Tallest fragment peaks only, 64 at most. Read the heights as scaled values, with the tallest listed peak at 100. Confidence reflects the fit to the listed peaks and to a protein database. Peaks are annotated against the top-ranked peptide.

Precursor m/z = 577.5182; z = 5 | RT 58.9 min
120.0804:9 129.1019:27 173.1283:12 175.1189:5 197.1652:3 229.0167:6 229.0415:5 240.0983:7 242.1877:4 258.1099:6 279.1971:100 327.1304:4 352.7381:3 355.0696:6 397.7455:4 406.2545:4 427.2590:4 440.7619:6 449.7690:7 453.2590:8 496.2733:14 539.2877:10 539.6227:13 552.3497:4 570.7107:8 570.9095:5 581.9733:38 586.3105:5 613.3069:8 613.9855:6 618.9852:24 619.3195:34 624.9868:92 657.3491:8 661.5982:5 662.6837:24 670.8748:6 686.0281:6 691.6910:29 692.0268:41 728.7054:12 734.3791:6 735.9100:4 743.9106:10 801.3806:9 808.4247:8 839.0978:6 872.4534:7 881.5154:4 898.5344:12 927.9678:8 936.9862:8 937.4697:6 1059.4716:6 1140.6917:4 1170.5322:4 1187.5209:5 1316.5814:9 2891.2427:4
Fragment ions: 175.1189 (y1 +R); 279.1971 (y4++ +LRI); 453.2590 (y12+++); 743.9106 (y13++ +E); 496.2733 (y13+++); 808.4247 (y14++ +E); 539.2877 (y14+++); 872.4534 (y15++ +Q); 581.9733 (y15+++); 936.9862 (y16++ +E); 624.9868 (y16+++); 662.6837 (y17+++ +I); 691.6910 (y18+++ +S); 734.3791 (y19+++ +Q); 242.1877 (b2 +KL); 406.2545 (b7++); 898.5344 (b8 +S); 449.7690 (b8++); 670.8748 (y12-NH3++); 927.9678 (y16-H2O++); 397.7455 (b7-NH3++); 881.5154 (b8-NH3); 440.7619 (b8-H2O++); 240.0983 (int(EQ-H2O)); 258.1099 (int(EQ)); 539.6227 (y14+++ isotope); 692.0268 (y18+++ isotope)
Putative IDs:
#1 KLKAIEQSIEQEEGLNRSSADLRIR 0.90
Error: -1.0 ppm
Matched intensity: 65%
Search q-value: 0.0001

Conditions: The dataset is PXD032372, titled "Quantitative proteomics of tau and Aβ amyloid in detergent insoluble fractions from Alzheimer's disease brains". The material is from Homo sapiens. Sample conditions: material: frontal cortex; clinical group: Alzheimer's disease. Digest: Lys-N. MS2 spectra: HCD, acquired on Orbitrap Eclipse.